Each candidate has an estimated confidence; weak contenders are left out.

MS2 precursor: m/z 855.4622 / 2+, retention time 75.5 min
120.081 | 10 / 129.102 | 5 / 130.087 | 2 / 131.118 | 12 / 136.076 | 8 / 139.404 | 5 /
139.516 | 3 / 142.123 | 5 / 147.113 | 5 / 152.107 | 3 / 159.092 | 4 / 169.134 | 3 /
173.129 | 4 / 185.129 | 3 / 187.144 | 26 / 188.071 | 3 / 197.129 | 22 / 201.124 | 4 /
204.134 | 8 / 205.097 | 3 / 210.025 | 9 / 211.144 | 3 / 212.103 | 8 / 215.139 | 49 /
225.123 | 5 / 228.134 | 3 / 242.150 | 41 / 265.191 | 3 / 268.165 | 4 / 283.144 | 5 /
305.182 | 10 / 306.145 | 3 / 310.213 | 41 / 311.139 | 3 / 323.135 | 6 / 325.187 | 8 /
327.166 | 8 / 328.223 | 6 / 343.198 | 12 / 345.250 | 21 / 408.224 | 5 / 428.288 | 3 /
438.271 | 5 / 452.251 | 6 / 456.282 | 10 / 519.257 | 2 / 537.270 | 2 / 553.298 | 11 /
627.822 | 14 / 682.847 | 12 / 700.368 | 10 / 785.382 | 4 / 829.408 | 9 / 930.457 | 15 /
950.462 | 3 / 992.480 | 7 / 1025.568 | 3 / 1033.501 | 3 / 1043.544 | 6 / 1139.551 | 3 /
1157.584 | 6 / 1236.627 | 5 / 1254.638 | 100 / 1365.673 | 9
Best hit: LTLQPNLTEFTFTGK, 0.99
Precursor mass error: +3.7 ppm; Share of listed intensity explained: 75%; Protein match: Aminopeptidase (PLOB_00022238, A0ABN8NND9); Taxon: Porites lobata; Measured neutral mass: 1708.910 Da; Peptide ends: one end was not made by the enzyme; Order not fixed by the main ion series: L1-T2
Fragment annotation: y(1) (147.113); y(2) (204.134); y(3) (305.182); y(4) (452.251); y(5) (553.298); y(6) (700.368); y(7) (829.408); y(8) (930.457); y(9) (1043.544); y(10) (1157.584); y(11) (1254.638); y(11)++ (627.822); b(2) (215.139); b(3) (328.223); b(4) (456.282); y(1)-H2O (129.102); y(1)-NH3 (130.087); y(11)-H2O (1236.627); y(12)-NH3 (1365.673); y(12)-H2O++ (682.847); b(2)-H2O (197.129); b(3)-H2O (310.213); b(4)-H2O (438.271); a(2) (187.144); a(4) (428.288); int PN (212.103); int NL (228.134); int LQ (242.150); int FTG (306.145); int PNL (325.187); int TLQ (343.198); immonium F (120.081)

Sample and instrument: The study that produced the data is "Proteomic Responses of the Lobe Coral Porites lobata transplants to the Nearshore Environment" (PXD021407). Taxonomy: Porites lobata. Experimental condition: material: coral fragment; extract: host S9 post-mitochondrial protein fraction, tryptic digest. Digestion of the proteins employed trypsin. Fragmentation was carried out by HCD, with Q Exactive as the instrument.